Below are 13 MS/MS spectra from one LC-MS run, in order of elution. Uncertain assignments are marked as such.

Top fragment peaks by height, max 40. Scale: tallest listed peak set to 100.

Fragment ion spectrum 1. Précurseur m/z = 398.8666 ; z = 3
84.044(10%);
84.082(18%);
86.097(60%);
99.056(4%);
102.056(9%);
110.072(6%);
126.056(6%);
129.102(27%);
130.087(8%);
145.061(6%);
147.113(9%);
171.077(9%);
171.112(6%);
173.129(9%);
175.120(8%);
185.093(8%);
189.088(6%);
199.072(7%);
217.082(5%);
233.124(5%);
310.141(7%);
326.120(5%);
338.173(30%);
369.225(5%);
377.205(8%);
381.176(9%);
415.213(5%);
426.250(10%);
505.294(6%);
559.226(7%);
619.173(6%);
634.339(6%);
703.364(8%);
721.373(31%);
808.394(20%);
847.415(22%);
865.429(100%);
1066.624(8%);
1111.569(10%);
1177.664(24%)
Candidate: ESIGSSEKTEK 99%
Calculated mass: 1193.5776 Da
Species: Homo sapiens
Annotated peaks: imm E-H2O at 84.04 | imm K-NH3 at 84.08 | imm L/I at 86.10 | a1 at 102.06 | y1-H2O at 129.10 | y1-NH3 at 130.09 | internal-GS at 145.06 | y1 at 147.11 | internal-IG at 171.11 | a2 at 189.09 | b2-H2O at 199.07 | b2 at 217.08 | y3 at 377.21 | y4 at 505.29 | y5 at 634.34 | y6-H2O at 703.36 | y6 at 721.37 | y7 at 808.39 | y8-H2O at 847.42 | y8 at 865.43

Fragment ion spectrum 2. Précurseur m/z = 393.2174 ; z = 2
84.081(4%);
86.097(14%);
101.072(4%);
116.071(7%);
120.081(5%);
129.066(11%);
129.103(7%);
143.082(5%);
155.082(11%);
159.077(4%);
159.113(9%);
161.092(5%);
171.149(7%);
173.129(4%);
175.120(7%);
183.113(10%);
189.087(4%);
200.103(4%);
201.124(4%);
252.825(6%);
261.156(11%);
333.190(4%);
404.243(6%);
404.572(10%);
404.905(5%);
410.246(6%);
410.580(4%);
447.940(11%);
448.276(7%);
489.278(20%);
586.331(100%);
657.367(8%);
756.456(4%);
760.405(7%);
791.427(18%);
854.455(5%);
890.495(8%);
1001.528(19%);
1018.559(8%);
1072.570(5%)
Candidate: GAAPGVASR 80%; alternatively something unlisted 20%
Annotated peaks: a2 at 101.07 | b2 at 129.07 | y1 at 175.12 | b3 at 200.10 | y3 at 333.19 | y5 at 489.28 | y6 at 586.33 | y7 at 657.37

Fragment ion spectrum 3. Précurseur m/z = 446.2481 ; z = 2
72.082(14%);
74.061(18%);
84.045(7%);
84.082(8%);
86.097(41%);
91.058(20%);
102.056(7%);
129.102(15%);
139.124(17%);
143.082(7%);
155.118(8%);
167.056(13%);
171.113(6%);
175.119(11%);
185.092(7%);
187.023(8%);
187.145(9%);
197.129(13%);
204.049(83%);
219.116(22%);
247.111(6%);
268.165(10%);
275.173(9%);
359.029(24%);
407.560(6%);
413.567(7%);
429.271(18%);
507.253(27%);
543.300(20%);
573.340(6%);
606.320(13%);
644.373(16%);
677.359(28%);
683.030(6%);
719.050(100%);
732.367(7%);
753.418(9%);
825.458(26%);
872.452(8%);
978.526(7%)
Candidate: LTAVGSSTR 90%
Calculated mass: 890.4821 Da
Species: Homo sapiens
Annotated peaks: imm V at 72.08 | imm T at 74.06 | imm L/I at 86.10 | y1 at 175.12 | a2 at 187.15 | b2-H2O at 197.13 | b3-H2O at 268.17 | y5 at 507.25 | y6 at 606.32 | y7 at 677.36

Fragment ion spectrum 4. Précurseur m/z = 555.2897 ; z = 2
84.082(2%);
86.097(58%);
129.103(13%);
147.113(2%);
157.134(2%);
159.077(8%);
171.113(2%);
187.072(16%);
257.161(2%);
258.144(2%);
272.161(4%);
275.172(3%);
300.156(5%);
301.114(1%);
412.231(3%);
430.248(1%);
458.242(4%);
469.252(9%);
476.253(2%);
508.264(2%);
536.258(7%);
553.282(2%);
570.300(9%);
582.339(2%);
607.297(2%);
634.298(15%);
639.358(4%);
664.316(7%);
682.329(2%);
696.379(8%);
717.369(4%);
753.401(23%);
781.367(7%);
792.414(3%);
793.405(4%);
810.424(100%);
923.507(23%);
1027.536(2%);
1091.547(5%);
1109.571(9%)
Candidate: not identified

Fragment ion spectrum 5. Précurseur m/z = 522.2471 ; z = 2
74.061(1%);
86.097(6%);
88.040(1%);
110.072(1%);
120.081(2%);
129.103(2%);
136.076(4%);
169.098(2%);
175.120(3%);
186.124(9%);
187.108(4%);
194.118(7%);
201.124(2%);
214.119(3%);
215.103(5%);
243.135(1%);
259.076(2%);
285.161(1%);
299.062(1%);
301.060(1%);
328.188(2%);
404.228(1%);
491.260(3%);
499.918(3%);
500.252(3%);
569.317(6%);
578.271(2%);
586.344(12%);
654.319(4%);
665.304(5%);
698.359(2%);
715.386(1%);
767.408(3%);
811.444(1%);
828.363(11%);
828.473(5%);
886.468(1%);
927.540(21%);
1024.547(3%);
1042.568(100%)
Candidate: EM(+15.99)IYSGATR 85%; alternatively something unlisted 15%
Calculated mass: 1042.4753 Da
Species: Homo sapiens
Annotated peaks: imm T at 74.06 | imm L/I at 86.10 | imm Y at 136.08 | y1 at 175.12 | b2-H2O at 259.08 | y4 at 404.23 | y5 at 491.26 | y6 at 654.32 | y7 at 767.41

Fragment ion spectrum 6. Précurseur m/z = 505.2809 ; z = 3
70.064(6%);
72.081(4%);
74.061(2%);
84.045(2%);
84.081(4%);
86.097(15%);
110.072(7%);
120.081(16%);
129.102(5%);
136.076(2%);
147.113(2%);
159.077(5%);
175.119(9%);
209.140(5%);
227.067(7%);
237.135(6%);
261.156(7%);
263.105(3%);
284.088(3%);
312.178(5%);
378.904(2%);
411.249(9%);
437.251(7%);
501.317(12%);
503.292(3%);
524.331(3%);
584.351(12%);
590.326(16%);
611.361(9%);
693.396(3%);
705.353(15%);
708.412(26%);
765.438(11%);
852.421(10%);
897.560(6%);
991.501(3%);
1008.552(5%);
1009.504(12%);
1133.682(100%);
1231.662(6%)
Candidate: no reliable match

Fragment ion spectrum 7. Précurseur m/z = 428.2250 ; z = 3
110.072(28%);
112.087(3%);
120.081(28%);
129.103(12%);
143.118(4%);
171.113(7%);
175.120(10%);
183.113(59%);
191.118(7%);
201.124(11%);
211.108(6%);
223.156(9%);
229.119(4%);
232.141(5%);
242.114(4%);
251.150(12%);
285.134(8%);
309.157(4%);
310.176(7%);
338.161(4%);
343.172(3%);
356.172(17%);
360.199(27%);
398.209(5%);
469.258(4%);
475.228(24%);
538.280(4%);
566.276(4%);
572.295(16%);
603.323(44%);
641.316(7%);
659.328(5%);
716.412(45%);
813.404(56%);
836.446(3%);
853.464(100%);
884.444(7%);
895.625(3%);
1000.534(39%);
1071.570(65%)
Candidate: EVVAAPGSPYHR 90%
Calculated mass: 1281.6466 Da
Species: Homo sapiens
Annotated peaks: imm H at 110.07 | imm R-NH3 at 112.09 | y1 at 175.12 | a2 at 201.12 | b2-H2O at 211.11 | b2 at 229.12 | internal-PGS at 242.11 | b3-H2O at 310.18 | y4 at 572.30 | y5-H2O at 641.32 | y5 at 659.33 | y7 at 813.40 | y8 at 884.44

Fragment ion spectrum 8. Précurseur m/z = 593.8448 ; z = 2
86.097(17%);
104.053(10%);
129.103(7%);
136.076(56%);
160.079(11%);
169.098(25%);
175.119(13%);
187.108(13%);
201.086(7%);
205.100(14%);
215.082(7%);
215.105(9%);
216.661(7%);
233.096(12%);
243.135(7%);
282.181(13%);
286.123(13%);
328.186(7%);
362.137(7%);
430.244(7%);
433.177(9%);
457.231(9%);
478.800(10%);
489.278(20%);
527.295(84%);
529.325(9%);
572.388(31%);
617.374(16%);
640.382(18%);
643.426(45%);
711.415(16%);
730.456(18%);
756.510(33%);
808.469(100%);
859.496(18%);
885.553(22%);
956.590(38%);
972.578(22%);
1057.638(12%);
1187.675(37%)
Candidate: DVIELKGVSAR 95%
Calculated mass: 1185.6717 Da
Species: Homo sapiens
Annotated peaks: imm L/I at 86.10 | y1 at 175.12 | a2 at 187.11 | b2 at 215.11 | b3 at 328.19 | b4 at 457.23 | y5 at 489.28 | y6 at 617.37 | y7 at 730.46 | y8 at 859.50 | y9 at 972.58

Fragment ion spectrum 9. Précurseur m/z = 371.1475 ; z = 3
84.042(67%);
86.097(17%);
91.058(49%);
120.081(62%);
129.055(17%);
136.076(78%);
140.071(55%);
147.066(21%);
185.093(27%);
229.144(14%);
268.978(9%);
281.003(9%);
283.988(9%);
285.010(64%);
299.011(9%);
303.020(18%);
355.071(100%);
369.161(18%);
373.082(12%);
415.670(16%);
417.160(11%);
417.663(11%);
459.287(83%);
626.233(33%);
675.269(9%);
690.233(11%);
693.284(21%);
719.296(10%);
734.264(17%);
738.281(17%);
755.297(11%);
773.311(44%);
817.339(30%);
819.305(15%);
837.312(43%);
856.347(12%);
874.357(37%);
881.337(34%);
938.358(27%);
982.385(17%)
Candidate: unassigned

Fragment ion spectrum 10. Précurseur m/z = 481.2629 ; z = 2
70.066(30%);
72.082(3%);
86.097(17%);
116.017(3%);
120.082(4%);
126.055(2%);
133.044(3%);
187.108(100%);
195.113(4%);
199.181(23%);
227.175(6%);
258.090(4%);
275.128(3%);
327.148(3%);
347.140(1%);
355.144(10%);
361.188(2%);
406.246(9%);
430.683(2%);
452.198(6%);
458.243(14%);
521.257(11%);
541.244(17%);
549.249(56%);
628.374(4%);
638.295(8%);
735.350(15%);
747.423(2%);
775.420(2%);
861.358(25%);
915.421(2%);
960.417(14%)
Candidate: not identified

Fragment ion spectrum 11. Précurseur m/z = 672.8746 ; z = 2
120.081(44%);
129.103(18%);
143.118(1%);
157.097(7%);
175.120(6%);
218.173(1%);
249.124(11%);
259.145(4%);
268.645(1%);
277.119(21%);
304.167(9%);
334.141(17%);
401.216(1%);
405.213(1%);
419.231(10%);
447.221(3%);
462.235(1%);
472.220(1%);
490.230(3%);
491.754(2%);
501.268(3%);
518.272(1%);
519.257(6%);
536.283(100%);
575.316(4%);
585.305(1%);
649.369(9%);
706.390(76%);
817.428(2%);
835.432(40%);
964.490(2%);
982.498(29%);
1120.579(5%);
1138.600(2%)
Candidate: not identified

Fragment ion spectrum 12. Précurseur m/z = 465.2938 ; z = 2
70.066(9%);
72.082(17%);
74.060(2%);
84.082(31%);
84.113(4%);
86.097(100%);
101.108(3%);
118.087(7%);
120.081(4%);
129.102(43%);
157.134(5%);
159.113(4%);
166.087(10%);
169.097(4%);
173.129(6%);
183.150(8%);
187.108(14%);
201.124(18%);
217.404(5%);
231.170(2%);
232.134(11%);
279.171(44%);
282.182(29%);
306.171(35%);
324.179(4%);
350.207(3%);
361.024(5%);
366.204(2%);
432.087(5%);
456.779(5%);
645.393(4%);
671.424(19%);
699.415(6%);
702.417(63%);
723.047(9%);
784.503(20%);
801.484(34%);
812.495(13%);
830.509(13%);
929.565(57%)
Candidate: unknown

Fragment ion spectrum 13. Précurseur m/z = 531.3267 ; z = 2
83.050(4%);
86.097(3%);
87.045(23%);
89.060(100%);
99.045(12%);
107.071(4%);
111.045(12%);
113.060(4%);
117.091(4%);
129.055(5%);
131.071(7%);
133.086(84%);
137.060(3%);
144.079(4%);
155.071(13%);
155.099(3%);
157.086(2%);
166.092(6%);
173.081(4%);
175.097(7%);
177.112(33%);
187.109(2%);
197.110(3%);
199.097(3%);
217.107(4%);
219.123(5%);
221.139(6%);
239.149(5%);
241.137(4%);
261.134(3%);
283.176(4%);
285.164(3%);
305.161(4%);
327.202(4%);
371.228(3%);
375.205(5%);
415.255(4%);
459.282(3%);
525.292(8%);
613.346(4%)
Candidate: none found

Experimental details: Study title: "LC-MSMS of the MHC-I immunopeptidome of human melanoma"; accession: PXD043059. Organism: Homo sapiens. Sample details: extract: MHC class I immunoprecipitated peptides. Peptides analyzed as is, no protease digest. Mass spectrometer used: orbitrap.